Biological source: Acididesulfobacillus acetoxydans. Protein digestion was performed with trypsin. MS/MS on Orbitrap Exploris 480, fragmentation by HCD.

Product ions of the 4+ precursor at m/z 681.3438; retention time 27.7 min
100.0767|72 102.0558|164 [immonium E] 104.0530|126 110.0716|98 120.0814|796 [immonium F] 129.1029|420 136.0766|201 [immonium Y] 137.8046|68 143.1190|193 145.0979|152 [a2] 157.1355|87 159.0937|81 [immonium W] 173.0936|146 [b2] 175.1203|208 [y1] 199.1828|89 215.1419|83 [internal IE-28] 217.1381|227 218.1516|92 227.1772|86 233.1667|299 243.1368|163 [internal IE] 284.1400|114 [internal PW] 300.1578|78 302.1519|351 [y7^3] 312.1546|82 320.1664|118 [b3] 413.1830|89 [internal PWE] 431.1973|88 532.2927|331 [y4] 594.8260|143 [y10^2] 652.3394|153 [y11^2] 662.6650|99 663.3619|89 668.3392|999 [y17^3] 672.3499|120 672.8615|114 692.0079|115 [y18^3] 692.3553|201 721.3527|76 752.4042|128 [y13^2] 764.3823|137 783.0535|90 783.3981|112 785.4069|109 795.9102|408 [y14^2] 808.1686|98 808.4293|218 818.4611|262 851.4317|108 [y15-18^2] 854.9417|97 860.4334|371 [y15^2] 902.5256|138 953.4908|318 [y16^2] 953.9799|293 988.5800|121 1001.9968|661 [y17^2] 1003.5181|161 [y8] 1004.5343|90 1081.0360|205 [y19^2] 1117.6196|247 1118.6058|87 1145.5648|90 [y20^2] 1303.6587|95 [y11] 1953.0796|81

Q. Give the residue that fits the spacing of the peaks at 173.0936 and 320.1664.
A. The gap comes to 147.0728. The residue that fits is phenylalanine (F), residue mass 147.0684.

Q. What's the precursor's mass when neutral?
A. It is 2721.346 Da, since (m/z − 1.00728) × 4 gives that value.

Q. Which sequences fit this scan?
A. ATFIESAPWESSIDGKVKEDYPPR (confidence 99%)

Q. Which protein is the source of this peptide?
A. Dimethyl sulfoxide reductase DmsA (DEACI_1722, A0A8S0WHC7), residues 73 to 96.

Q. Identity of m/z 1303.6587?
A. m/z 1303.6587 is due to y11, that is, the last 11 residues (DGKVKEDYPPR), charge 1+.

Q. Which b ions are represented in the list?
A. b2 and b3.